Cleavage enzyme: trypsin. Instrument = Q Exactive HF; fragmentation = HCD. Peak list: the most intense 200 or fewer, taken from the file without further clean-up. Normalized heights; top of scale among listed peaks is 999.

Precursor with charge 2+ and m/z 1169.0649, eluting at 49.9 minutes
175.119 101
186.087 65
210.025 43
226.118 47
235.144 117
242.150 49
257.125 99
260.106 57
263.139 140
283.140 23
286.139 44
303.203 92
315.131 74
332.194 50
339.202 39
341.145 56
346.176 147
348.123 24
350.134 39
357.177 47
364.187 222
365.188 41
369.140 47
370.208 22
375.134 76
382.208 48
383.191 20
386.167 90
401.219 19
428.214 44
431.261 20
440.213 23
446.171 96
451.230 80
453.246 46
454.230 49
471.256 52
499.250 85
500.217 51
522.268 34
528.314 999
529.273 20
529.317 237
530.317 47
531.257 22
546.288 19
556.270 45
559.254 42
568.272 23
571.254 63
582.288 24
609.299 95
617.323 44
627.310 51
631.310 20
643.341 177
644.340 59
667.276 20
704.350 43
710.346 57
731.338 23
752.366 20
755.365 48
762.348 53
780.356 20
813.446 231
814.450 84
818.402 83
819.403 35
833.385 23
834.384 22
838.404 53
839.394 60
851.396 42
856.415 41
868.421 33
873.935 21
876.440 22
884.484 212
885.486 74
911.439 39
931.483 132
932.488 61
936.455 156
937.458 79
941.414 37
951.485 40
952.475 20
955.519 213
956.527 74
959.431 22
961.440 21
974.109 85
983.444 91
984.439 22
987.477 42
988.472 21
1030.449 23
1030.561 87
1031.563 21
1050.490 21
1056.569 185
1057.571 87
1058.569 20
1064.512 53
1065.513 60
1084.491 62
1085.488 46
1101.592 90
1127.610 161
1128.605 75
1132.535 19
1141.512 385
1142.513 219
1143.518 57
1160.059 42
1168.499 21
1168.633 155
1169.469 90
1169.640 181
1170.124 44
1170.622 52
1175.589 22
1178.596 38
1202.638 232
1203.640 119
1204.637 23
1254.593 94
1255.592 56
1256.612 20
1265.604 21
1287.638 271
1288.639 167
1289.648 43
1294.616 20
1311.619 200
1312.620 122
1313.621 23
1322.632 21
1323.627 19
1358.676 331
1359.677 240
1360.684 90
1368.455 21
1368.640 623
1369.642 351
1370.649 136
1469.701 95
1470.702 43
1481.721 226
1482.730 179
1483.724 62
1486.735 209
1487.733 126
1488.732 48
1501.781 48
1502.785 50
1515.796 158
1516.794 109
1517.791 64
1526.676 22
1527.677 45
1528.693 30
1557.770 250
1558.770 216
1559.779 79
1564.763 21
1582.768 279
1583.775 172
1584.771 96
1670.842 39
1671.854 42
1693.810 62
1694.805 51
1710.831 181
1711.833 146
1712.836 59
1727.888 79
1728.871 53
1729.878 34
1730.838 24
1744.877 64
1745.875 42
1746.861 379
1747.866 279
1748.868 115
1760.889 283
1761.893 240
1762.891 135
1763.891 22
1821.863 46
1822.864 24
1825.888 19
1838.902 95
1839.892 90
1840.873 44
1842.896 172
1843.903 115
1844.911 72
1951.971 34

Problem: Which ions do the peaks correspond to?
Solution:
mz,ion
303.20,y3
431.26,y4
528.31,y5
643.34,y6
813.45,y8
884.48,y9
955.52,y10
1056.57,y11
1127.61,y12
1287.64,y13
1358.68,y14
1486.74,y15
1557.77,y16
1670.84,y17
1727.89,y18
1842.90,y19
987.48,y20²⁺
263.14,b2
364.19,b3
667.28,b6
780.36,b7
851.40,b8
1050.49,b10
1469.70,y15-NH3
1825.89,y19-NH3
346.18,b3-H2O
762.35,b7-H2O
833.39,b8-H2O
961.44,b9-H2O
235.14,a2
752.37,a7
1160.06,prec-H2O²⁺
186.09,int(QG)
226.12,int(PQ)
242.15,int(GLA)
283.14,int(PQG)
286.14,int(N[Deamidated]GL)
341.15,int(DPQ)
348.12,int(TMN[Deamidated])
357.18,int(N[Deamidated]GLA)
370.21,int(GLAQ)
382.21,int(PQGV)
383.19,int(GLDP)
454.23,int(LDPQ)
365.19,b3 iso1
529.32,y5 iso1
530.32,y5 iso2
644.34,y6 iso1
814.45,y8 iso1
834.38,b8-H2O iso1
885.49,y9 iso1
956.53,y10 iso1
1057.57,y11 iso1
1058.57,y11 iso2
1128.61,y12 iso1
1288.64,y13 iso1
1289.65,y13 iso2
1359.68,y14 iso1
1360.68,y14 iso2
1470.70,y15-NH3 iso1
1487.73,y15 iso1
1488.73,y15 iso2
1558.77,y16 iso1
1559.78,y16 iso2
1671.85,y17 iso1
1843.90,y19 iso1
1844.91,y19 iso2

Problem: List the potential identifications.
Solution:
1. YVTMN[Deamidated]GLAQAC[Carbamidomethyl]ATAAGLDPQGVK (0.99)